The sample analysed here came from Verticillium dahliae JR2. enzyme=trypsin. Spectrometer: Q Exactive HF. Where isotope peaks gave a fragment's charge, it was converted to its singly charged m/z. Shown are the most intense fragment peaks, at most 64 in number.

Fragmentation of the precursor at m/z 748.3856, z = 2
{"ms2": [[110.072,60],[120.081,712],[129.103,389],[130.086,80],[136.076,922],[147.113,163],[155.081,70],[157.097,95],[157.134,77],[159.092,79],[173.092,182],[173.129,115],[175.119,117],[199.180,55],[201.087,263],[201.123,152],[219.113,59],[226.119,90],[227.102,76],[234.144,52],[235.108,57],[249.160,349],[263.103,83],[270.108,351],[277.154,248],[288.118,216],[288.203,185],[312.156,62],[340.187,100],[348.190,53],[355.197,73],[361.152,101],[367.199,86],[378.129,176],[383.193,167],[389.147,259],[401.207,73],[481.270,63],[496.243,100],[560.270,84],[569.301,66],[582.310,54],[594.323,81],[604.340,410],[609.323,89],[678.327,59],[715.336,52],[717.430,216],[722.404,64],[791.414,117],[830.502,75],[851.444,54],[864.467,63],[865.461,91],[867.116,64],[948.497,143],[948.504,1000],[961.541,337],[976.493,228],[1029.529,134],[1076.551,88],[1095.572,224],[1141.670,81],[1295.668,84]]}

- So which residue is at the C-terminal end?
  K, that is, lysine.

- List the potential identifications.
  * AESLFPELLEGYK: 0.99

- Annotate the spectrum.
  y1	147.11
y3	367.20
y4	496.24
y5	609.32
y6	722.40
y7	851.44
y8	948.50
y9	1095.57
y11	1295.67
b2	201.09
b3	288.12
b4	401.21
y1-H2O	129.10
y1-NH3	130.09
b3-H2O	270.11
b4-H2O	383.19
a2	173.09
int. SL-CO	173.13
int. SL	201.12
int. PE	227.10
int. PEL	340.19
int. SLF	348.19
int. PELLE	582.31
imm F	120.08
imm Y	136.08

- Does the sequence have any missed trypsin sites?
  No, none.